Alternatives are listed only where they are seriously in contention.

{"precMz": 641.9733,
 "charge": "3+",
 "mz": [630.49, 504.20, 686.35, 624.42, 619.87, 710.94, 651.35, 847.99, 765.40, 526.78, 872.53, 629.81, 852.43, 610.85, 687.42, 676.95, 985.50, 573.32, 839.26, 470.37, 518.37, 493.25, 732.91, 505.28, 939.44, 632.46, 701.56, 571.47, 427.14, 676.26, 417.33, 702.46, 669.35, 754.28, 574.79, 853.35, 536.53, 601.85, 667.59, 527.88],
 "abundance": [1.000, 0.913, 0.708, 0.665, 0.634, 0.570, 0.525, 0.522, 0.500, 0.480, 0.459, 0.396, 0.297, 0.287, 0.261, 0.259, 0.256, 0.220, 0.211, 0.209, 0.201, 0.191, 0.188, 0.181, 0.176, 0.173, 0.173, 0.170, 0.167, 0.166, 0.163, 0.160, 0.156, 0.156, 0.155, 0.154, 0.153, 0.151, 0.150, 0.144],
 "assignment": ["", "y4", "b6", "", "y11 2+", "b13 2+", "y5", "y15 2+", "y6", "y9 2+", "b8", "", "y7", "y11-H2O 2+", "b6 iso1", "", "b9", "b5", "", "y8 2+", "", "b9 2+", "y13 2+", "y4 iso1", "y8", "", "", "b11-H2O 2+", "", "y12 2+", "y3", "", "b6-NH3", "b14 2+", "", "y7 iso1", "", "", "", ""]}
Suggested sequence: NDTELLGELSSNFSNQR (prob. 0.99)
Molecular formula: C79H126N24O32
Calculated mass: 1922.8970 Da
Explained intensity: 67%
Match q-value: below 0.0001
Order taken from the database: N1-D2, T3-E4, G7-E8, N15-R17

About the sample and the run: The study's record names Bathymodiolus thermophilus and Bathymodiolus azoricus. Experimental condition: material: gill tissue. Digestion enzyme: trypsin. MS2 resolution: low (0.5 m/z tolerance).